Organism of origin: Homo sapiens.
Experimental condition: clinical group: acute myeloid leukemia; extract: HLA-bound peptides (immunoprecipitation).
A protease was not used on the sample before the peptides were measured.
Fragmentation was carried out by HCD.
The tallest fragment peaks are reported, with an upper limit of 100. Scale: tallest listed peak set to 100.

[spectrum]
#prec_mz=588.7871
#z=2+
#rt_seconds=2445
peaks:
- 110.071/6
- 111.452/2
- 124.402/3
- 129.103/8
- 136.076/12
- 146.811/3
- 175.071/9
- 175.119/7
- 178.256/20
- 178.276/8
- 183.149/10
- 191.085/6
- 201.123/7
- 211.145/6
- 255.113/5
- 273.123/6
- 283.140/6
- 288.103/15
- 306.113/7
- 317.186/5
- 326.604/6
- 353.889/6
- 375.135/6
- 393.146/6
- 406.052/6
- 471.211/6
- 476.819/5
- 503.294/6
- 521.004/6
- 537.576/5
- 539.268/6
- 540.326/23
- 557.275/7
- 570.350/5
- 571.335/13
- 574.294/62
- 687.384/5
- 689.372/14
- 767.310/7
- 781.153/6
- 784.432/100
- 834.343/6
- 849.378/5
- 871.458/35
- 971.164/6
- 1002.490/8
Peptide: SSMSPLPSQSR
Estimated probability: 99%
Calculated monoisotopic mass: 1175.5605 Da; Explained intensity: 55%; Cleavages seen: 6 of 10; Protein match: Transcription factor Gibbin (AHDC1, Q5TGY3); Neutral mass: 1175.560 Da
What each peak is: 175.071 [b(2)]; 175.119 [y(1)]; 183.149 [PL-CO internal]; 211.145 [PL internal]; 288.103 [b(3)-H2O]; 306.113 [b(3)]; 375.135 [b(4)-H2O]; 393.146 [b(4)]; 557.275 [y(5)-NH3]; 574.294 [y(5)]; 687.384 [y(6)]; 784.432 [y(7)]; 871.458 [y(8)]; 1002.490 [y(9)]